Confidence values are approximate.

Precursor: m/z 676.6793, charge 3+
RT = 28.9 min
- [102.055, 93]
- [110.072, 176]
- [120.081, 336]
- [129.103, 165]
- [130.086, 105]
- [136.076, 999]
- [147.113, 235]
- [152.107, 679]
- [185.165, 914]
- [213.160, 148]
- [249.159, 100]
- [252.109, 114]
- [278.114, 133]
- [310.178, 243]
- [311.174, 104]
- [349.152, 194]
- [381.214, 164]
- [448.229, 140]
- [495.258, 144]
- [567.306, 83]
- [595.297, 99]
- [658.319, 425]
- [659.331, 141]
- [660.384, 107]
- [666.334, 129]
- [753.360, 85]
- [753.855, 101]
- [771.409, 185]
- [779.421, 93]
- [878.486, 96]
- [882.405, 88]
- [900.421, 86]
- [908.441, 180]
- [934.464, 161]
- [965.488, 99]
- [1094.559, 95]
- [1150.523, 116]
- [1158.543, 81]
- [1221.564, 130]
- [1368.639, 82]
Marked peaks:
147.11 → y1 +K
310.18 → y2 +Y
381.21 → y3 +A
495.26 → y4 +N
658.32 → y5 +Y
771.41 → y6 +I
934.46 → y7 +Y
1150.52 → y9 +SE
1221.56 → y10 +A
1368.64 → y11 +F
753.36 → y12(2+) +H
908.44 → y14(2+) +K[Crotonyl]N
213.16 → b2 +VI
660.38 → b5 +K[Crotonyl]NH
878.49 → b7 +FA
1094.56 → b9 +SE
129.10 → y1-H2O
130.09 → y1-NH3
185.17 → a2
252.11 → internal-NH
278.11 → internal-YN
349.15 → internal-YNA
448.23 → internal-K[Crotonyl]NH
595.30 → internal-K[Crotonyl]NHF
102.06 → imm E
110.07 → imm H
120.08 → imm F
136.08 → imm Y
Possible sequences:
* VIK[Crotonyl]NHFASEYIYNAYK (99%)
Formula: C97H138N22O26; Calculated mass: 2027.0153 Da; Mass error: +0.4 ppm; Share of listed intensity explained: 77%; Cleavages seen: 12 of 15; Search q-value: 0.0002; Protein: Bifunctional aldehyde-alcohol dehydrogenase AdhE (adhE, P0A9Q8); Precursor neutral mass: 2027.016 Da

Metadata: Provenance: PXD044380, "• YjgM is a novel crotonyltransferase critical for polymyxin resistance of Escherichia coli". The sample analysed here came from Escherichia coli. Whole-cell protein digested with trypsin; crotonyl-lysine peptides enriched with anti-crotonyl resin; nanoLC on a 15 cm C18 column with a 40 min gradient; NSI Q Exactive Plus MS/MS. Sample conditions: material: whole-cell protein; genotype: wild type; extract: crotonyl-lysine peptide enrichment. Proteins were proteolysed with trypsin. Fragmentation was done with HCD.